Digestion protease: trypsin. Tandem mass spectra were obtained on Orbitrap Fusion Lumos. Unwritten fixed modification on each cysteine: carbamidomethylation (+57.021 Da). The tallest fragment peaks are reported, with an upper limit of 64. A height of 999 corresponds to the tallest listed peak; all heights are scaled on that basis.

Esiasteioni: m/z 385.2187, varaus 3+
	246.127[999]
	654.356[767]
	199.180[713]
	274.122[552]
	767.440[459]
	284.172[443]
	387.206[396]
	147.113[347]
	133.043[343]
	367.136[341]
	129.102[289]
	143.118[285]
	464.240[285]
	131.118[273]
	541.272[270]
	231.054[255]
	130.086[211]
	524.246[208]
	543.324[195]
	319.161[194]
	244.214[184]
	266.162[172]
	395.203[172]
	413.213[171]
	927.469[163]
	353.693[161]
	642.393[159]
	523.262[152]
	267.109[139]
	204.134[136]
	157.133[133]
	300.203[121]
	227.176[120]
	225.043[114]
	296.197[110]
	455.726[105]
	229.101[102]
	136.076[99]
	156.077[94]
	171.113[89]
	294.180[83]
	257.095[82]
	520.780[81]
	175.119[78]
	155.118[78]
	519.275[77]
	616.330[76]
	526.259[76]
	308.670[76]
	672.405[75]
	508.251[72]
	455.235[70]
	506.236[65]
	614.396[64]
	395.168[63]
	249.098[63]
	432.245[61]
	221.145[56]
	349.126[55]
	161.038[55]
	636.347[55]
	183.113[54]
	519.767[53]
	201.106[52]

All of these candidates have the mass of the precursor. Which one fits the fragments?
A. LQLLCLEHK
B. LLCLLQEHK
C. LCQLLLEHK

Chosen: B (LLCLLQEHK). Matched b and y ions: 4 for A, 11 for B and 5 for C.

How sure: secure
Peaks accounted for: 147.113 (y1), 284.172 (y2), 413.213 (y3), 541.272 (y4), 654.356 (y5), 767.440 (y6), 927.469 (y7), 464.240 (y7^2), 520.780 (y8^2), 227.176 (b2), 387.206 (b3), 129.102 (y1-H2O), 130.086 (y1-NH3), 266.162 (y2-H2O), 395.203 (y3-H2O), 523.262 (y4-H2O), 524.246 (y4-NH3), 636.347 (y5-H2O), 455.235 (y7-H2O^2), 455.726 (y7-NH3^2), 199.180 (a2), 246.127 (LC-CO internal), 249.098 (EH-H2O internal), 267.109 (EH internal), 274.122 (LC internal), 395.168 (QEH internal), 508.251 (LQEH internal), 133.043 (imm(C(cam)))